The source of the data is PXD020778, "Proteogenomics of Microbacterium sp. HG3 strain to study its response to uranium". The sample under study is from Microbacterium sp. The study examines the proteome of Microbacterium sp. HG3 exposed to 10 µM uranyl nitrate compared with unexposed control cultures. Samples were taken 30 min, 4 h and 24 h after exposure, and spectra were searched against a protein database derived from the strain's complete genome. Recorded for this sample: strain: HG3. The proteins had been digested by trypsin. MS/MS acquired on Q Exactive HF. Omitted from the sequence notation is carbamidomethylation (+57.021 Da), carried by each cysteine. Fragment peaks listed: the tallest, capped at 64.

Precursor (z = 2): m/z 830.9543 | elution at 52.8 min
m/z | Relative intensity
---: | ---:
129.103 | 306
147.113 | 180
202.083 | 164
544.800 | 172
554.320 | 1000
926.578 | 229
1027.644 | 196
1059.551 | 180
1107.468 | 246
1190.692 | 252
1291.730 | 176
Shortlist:
- SNPATYTGLLEPIR(cit)K - 35%
- anything else - 65%
Neutral mass: 1659.894 Da
Assigned peaks: y1-H2O 129.103; y10 1190.692; y8 926.578; y1 147.113; y11 1291.730; b2 202.083